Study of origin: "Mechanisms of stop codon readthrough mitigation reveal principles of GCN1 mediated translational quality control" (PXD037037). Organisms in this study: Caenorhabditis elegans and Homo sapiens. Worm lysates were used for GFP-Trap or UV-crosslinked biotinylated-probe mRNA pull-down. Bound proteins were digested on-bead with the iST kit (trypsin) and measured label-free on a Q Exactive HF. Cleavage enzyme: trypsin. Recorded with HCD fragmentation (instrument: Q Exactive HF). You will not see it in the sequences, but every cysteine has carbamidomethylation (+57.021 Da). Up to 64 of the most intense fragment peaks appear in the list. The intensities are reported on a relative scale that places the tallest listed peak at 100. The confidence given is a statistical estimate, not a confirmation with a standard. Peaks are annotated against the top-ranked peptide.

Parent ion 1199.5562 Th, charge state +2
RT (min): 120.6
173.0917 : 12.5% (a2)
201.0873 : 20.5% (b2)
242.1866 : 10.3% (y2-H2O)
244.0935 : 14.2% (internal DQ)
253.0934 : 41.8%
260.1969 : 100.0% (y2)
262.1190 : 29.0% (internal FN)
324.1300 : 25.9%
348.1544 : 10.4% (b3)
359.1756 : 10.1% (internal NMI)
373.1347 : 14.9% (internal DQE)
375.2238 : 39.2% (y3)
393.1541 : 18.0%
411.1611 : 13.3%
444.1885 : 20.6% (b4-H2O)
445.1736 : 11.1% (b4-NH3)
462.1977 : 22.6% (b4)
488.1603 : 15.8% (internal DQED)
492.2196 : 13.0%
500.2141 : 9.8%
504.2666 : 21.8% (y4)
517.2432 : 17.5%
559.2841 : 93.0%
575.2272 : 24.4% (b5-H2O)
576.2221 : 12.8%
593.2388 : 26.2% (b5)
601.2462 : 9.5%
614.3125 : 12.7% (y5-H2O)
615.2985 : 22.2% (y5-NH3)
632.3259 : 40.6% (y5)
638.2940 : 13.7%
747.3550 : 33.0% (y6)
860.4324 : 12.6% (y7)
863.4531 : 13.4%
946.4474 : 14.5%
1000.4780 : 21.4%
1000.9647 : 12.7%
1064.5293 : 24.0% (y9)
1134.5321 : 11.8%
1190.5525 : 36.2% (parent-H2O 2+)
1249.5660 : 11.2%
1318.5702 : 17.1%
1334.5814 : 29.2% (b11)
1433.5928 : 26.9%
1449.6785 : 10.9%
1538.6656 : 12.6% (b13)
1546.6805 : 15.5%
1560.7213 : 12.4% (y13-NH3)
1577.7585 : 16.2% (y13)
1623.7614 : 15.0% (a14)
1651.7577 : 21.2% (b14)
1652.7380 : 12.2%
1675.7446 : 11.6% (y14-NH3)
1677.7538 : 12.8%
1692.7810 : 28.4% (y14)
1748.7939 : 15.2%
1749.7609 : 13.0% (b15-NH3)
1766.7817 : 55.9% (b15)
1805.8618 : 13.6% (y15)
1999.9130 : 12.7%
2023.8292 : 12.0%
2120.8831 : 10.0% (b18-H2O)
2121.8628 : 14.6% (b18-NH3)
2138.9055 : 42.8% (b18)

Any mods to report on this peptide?
No modification to report.

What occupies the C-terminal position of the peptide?
Lysine, written K.

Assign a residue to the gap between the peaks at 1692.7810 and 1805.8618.
gap=113.0808; residue=leucine or isoleucine (L/I); residue mass=113.0841

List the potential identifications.
EAFNMIDQNRDGFIDQEDLK
Estimated confidence: 99%
Next best: nothing close

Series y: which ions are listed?
y2, y3, y4, y5, y6, y7, y9, y13, y14 and y15.

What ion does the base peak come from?
At m/z 260.1969 the ion is y2, which denotes the last 2 residues (LK), charge 1+.

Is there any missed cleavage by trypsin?
It contains 1, located after R10.